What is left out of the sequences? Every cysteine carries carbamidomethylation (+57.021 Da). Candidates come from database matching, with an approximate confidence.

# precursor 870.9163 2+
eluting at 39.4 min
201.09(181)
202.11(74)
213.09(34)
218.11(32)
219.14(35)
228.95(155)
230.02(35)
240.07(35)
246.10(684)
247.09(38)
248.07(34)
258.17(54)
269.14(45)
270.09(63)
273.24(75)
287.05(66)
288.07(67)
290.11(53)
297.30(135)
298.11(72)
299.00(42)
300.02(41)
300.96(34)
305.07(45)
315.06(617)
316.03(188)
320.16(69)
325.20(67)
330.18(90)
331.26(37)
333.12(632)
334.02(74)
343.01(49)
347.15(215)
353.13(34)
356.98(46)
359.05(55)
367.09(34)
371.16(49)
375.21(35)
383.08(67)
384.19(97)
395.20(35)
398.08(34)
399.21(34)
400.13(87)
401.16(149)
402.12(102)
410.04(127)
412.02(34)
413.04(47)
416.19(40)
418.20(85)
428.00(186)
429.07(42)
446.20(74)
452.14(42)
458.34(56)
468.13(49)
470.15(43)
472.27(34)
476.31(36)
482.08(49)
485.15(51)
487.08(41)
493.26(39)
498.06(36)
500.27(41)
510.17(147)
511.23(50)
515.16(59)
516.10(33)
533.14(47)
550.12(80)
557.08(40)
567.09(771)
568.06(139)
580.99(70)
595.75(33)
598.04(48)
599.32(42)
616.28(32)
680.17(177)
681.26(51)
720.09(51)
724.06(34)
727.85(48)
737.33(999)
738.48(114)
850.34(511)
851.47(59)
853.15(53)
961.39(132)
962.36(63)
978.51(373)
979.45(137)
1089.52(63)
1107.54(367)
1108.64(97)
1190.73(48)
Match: MNSLSTEQLGIGYGDR
ID confidence: 99%
Close rivals: none in contention
Modifications: none | Calculated monoisotopic mass: 1739.8148 Da | Bonds covered: 13 of 15 | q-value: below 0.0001 | From protein: Iron(3+)-hydroxamate import ATP-binding protein FhuC (fhuC, P49938) | Residues: 1-16 | Neutral mass: 1739.818 Da | Residues the ladder does not order: M1-N2, D15-R16
Annotated peaks: 290.11 y2, 347.15 y3, 510.17 y4, 567.09 y5, 680.17 y6, 737.33 y7, 850.34 y8, 978.51 y9, 1107.54 y10, 246.10 b2, 333.12 b3, 446.20 b4, 533.14 b5, 330.18 y3-NH3, 550.12 y5-NH3, 961.39 y9-NH3, 1089.52 y10-H2O, 228.95 b2-NH3, 315.06 b3-H2O, 515.16 b5-H2O, 616.28 b6-H2O, 218.11 a2, 305.07 a3, 418.20 a4, 511.23 y4 isotope, 568.06 y5 isotope, 681.26 y6 isotope, 738.48 y7 isotope, 851.47 y8 isotope, 962.36 y9-NH3 isotope, 979.45 y9 isotope, 1108.64 y10 isotope

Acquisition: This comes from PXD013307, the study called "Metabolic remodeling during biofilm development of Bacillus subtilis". Species of origin: Bacillus subtilis subsp. subtilis NCIB 3610 = ATCC 6051 = DSM 10. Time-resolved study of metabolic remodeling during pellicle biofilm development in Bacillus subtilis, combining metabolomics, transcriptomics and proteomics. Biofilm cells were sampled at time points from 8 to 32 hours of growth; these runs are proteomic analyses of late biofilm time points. Sample details: strain: NCIB 3610; material: pellicle biofilm cells; time: 28 h. The proteins underwent trypsin digestion. The method of fragmentation was HCD. Low-resolution MS/MS; allow 0.5 m/z on fragment masses.